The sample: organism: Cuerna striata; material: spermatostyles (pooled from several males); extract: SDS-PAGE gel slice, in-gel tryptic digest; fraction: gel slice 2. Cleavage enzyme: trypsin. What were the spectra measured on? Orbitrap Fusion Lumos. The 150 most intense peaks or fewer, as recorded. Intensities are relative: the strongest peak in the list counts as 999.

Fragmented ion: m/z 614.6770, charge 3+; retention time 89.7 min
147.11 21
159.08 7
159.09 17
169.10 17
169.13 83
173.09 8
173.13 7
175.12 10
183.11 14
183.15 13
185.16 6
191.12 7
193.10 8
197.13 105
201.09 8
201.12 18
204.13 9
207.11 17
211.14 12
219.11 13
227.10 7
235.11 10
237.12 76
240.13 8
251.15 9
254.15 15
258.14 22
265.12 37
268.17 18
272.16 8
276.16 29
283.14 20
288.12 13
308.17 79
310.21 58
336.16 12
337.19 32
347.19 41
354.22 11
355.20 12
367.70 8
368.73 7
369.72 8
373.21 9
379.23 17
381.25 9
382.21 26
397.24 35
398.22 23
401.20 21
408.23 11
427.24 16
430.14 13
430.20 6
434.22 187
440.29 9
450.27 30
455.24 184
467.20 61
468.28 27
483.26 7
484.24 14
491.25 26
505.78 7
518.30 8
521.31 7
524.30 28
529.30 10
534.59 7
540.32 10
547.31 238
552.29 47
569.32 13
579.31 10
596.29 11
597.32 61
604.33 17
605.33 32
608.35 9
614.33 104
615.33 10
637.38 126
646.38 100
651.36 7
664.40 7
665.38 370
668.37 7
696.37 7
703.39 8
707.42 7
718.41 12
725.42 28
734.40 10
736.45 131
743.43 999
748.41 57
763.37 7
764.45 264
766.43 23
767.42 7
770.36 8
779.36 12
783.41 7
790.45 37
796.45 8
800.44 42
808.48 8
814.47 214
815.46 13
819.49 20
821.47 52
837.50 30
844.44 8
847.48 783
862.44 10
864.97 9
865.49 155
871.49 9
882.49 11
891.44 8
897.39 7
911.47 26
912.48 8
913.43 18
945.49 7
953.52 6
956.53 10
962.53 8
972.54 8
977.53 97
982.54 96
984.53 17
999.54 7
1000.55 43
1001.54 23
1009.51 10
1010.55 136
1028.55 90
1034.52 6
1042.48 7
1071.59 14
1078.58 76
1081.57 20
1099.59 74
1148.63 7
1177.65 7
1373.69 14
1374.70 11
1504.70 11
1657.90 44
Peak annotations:
* 276.16 = y(2) +EK
* 347.19 = y(3) +A
* 434.22 = y(4) +S
* 547.31 = y(5) +I
* 646.38 = y(6) +V
* 743.43 = y(7) +P
* 814.47 = y(8) +A
* 977.53 = y(9) +Y
* 1078.58 = y(10) +T
* 1177.65 = y(11) +V
* 864.97 = y(15) 2+
* 308.17 = b(2) +IH[+57.0215]
* 455.24 = b(3) +F
* 552.29 = b(4) +P
* 665.38 = b(5) +L
* 764.45 = b(6) +V
* 865.49 = b(7) +T
* 1028.55 = b(8) +Y
* 1099.59 = b(9) +A
* 748.41 = b(13) 2+
* 258.14 = y(2)-H2O
* 529.30 = y(5)-H2O
* 725.42 = y(7)-H2O
* 847.48 = b(7)-H2O
* 1010.55 = b(8)-H2O
* 505.78 = b(8)-H2O 2+
* 1081.57 = b(9)-H2O
* 427.24 = a(3)
* 524.30 = a(4)
* 637.38 = a(5)
* 736.45 = a(6)
* 837.50 = a(7)
* 1071.59 = a(9)
* 159.08 = int. SA
* 169.10 = int. AP
* 169.13 = int. PV-CO
* 173.09 = int. AE-CO
* 173.13 = int. VT-CO
* 183.11 = int. VT-H2O
* 183.15 = int. PL-CO
* 197.13 = int. PV
* 201.09 = int. AE
* 201.12 = int. VT
* 207.11 = int. YA-CO
* 211.14 = int. PL
* 235.11 = int. YA
* 237.12 = int. TY-CO
* 254.15 = int. ISA-H2O
* 265.12 = int. TY
* 268.17 = int. APV
* 272.16 = int. ISA
* 288.12 = int. SAE
* 310.21 = int. PLV
* 336.16 = int. TYA
* 381.25 = int. APVI
* 397.24 = int. PVIS
* 401.20 = int. ISAE
* 468.28 = int. PVISA
* 597.32 = int. PVISAE
* 815.46 = y(8) isotope
Hits:
- IH[+57.0215]FPLVTYAPVISAEK	low, 45%
- [+57.0215]-IHFPLVTYAPVISAEK	very low, 25%
- something else	very low, 30%
Precursor neutral mass: 1841.009 Da